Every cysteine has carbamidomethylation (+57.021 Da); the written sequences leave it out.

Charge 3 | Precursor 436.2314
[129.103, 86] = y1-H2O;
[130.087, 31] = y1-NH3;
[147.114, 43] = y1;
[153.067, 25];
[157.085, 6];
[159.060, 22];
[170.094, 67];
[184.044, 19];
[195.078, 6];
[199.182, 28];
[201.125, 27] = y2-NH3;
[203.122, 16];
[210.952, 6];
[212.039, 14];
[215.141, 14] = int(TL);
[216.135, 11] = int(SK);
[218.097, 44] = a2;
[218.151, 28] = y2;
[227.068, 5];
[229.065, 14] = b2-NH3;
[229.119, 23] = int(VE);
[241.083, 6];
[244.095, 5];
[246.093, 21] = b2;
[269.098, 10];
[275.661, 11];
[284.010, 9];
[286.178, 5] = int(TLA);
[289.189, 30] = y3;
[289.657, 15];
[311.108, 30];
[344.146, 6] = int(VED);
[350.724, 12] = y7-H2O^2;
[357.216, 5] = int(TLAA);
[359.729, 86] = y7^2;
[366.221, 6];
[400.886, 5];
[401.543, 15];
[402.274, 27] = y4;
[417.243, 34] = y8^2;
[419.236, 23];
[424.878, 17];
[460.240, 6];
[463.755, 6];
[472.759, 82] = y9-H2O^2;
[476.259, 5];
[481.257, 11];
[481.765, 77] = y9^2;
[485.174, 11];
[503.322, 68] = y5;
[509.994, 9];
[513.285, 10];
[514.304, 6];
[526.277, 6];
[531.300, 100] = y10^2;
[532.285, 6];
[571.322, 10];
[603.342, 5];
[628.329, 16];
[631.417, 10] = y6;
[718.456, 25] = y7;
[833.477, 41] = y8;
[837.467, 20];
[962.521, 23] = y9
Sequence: NMVEDSKTLAAK
Confidence in the match: 99%
Modified residues: none; Molecular formula: C54H95N15O20S; Calculated monoisotopic mass: 1305.6599 Da; Intensity explained: 66%; Bonds covered: 10 of 11; Taxon: Homo sapiens; Measured neutral mass: 1305.672 Da; Order not fixed by the main ion series: N1-M2

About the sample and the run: Species: Homo sapiens. Proteolysis: trypsin. Fragmentation was done with HCD.